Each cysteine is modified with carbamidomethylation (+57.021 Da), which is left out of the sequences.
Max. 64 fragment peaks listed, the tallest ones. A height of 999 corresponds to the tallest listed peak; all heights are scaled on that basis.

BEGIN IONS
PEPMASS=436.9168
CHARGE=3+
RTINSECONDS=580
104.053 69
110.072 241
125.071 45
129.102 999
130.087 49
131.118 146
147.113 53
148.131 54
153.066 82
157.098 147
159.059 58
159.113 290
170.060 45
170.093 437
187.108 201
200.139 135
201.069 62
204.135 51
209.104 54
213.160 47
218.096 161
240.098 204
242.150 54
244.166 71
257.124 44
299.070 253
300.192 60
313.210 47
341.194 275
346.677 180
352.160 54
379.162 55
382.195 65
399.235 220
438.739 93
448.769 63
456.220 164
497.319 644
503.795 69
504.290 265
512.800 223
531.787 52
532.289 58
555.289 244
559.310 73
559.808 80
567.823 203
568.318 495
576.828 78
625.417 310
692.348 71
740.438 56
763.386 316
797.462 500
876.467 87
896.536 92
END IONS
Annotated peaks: 147.11 y1 +K | 204.14 y2 +G | 244.17 y5^2+ +ILG | 797.46 y7 +YF | 399.24 y7^2+ | 896.54 y8 +V | 448.77 y8^2+ | 129.10 y1-18 | 130.09 y1-17 | 187.11 y2-17 | 104.05 imm M
Suggested sequence: IMAPVYFILGGK (strong, 90%)
PTMs: none
Formula: C64H101N13O14S
Precursor error: -2.0 ppm
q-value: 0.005
Protein: Acid ceramidase (Asah1, Q9WV54)
Precursor neutral mass: 1307.729 Da
Order not fixed by the main ion series: I1-P4, Y6-F7, I8-G10

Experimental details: Sample organism: Mus musculus. Conditions of this sample: strain: NIH3T3; material: cell lysate; extract: biotinylated 20(S)-hydroxycholesterol probe pulldown. The protease used was trypsin. The fragmentation method was HCD.